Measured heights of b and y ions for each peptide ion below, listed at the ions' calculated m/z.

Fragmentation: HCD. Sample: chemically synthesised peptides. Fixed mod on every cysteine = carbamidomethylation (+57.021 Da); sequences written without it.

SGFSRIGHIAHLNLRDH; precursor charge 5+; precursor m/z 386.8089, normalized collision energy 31
145.061 (0.338) b2;
156.077 (0.832) y1;
270.648 (0.052) y4^2;
271.104 (0.140) y2;
292.129 (0.020) b3;
302.163 (0.159) y7^3;
325.842 (0.084) y8^3;
327.670 (0.089) y5^2;
363.537 (0.110) y9^3;
384.212 (0.779) y6^2;
409.223 (0.103) y10^3;
421.717 (0.091) b8^2;
427.205 (0.169) y3;
428.230 (0.048) y11^3;
452.741 (1.000) y7^2;
488.260 (0.682) y8^2;
501.944 (0.129) b14^3;
517.959 (0.042) y13^3;
540.289 (0.344) y4;
544.802 (0.317) y9^2;
546.969 (0.603) y14^3;
595.992 (0.035) y15^3;
613.331 (0.077) y10^2;
641.842 (0.047) y11^2;
654.332 (0.917) y5;
698.384 (0.371) y12^2;
705.368 (0.075) b7;
767.416 (0.913) y6;
904.475 (0.105) y7;
975.512 (0.070) y8

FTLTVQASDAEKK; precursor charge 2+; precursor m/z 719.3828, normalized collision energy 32
147.113 (0.232) y1;
249.123 (0.485) b2;
275.208 (0.212) y2;
362.207 (0.044) b3;
404.250 (0.083) y3;
438.725 (0.034) y8^2;
463.255 (0.188) b4;
475.287 (0.258) y4;
488.259 (0.123) y9^2;
538.783 (0.109) y10^2;
590.314 (0.116) y5;
595.325 (0.245) y11^2;
645.849 (0.141) y12^2;
677.346 (0.327) y6;
690.382 (0.036) b6;
748.384 (0.683) y7;
876.442 (0.951) y8;
975.511 (0.903) y9;
1076.558 (1.000) y10;
1189.642 (0.374) y11

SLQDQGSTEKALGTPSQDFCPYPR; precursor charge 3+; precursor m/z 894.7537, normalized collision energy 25
175.119 (0.040) y1;
201.123 (0.119) b2;
272.172 (0.120) y2;
329.182 (0.114) b3;
444.209 (0.072) b4;
532.288 (0.251) y4;
541.740 (0.032) y8^2;
572.267 (0.041) b5;
573.275 (0.125) b11^2;
629.817 (0.036) b12^2;
633.782 (1.000) y10^2;
658.328 (0.033) b13^2;
684.306 (0.118) y11^2;
692.318 (0.169) y5;
708.852 (0.062) b14^2;
712.817 (0.025) y12^2;
817.369 (0.033) b8;
839.387 (0.172) y6;
868.925 (0.035) y15^2;
946.411 (0.042) b9;
954.414 (0.161) y7;
983.970 (0.050) y17^2;
1027.486 (0.063) y18^2;
1055.997 (0.205) y19^2;
1082.472 (0.064) y8;
1120.026 (0.072) y20^2;
1145.543 (0.080) b11;
1169.504 (0.165) y9;
1177.540 (0.214) y21^2;
1241.569 (0.087) y22^2;
1258.627 (0.073) b12;
1266.557 (0.635) y10;
1315.649 (0.060) b13;
1367.605 (0.038) y11;
1416.697 (0.196) b14;
1424.626 (0.135) y12;
1537.710 (0.034) y13

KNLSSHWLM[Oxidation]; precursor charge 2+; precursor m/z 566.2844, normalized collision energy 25
166.053 (0.922) y1;
243.145 (0.107) b2;
279.137 (0.878) y2;
356.229 (0.119) b3;
427.219 (0.704) b7^2;
465.217 (0.426) y3;
483.761 (1.000) b8^2;
602.276 (0.162) y4;
667.352 (0.602) b6;
689.308 (0.103) y5;
776.340 (0.403) y6;
853.432 (0.570) b7;
889.424 (0.435) y7;
966.516 (0.732) b8;
1003.467 (0.624) y8